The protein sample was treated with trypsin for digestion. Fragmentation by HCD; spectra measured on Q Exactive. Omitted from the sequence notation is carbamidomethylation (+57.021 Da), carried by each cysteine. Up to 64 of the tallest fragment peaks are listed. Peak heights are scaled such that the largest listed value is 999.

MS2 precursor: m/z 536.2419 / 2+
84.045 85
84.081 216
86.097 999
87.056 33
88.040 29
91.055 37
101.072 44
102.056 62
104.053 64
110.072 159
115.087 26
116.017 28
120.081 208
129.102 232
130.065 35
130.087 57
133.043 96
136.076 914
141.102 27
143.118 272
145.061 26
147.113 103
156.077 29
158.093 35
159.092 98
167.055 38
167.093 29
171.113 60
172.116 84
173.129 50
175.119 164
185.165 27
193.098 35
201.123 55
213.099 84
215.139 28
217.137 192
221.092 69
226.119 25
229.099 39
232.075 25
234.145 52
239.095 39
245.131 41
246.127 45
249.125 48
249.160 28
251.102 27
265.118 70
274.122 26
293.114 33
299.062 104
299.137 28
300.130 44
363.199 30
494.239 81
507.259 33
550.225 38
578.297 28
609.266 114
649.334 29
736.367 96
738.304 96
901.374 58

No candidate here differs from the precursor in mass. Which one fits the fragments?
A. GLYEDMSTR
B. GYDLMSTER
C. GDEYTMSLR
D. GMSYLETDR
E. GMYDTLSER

A, that is, GLYEDMSTR.

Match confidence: 99%
Fragment ions:
immonium E-H2O 84.05
immonium L/I 86.10
immonium D 88.04
immonium E 102.06
immonium M 104.05
immonium Y 136.08
a2+ 143.12
y1-NH3+ 158.09
b2+ 171.11
y1+ 175.12
YE-CO internal 265.12
YE internal 293.11
y3+ 363.20
y4+ 494.24
y5+ 609.27
y6+ 738.30
y7+ 901.37